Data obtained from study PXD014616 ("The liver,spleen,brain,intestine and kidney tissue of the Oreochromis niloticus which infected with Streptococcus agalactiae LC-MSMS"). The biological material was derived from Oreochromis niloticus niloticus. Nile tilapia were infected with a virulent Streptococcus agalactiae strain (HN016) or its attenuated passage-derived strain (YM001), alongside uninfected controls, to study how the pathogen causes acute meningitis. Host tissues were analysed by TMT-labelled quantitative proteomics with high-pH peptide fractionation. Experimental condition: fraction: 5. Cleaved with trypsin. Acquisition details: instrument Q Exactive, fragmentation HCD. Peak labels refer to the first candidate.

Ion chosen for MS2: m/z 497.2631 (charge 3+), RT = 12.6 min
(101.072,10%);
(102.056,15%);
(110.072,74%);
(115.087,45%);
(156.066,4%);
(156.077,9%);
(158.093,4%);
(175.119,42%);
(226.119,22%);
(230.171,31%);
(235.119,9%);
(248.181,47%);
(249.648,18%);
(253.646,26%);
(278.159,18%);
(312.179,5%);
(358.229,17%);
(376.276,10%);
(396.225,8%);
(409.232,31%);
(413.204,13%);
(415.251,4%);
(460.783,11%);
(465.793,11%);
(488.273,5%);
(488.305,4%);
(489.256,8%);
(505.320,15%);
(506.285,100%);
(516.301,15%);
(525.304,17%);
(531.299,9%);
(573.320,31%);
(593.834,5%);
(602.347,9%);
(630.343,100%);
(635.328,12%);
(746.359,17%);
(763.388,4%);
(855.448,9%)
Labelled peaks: 175.119 (y1+ +R); 312.179 (y2+ +H); 409.232 (y3+ +P); 506.285 (y4+ +P); 253.646 (y4++); 635.328 (y5+ +E); 763.388 (y6+ +Q); 358.229 (b1+ +[TMT6plex]-Q); 415.251 (b2+ +G); 516.301 (b3+ +T); 573.320 (b4+ +G); 630.343 (b5+ +G); 855.448 (b7+ +PQ); 158.093 (y1-NH3+); 488.273 (y4-H2O+); 489.256 (y4-NH3+); 746.359 (y6-NH3+); 488.305 (a3+); 602.347 (a5+); 226.119 (int. PQ); 235.119 (int. PH); 101.072 (imm Q); 102.056 (imm E); 110.072 (imm H); 230.171 (whole tag)
Candidates: {"[TMT6plex]-QGTGGPQEPPHR": 0.99}
Bonds covered: 11 of 11
Neutral mass: 1488.767 Da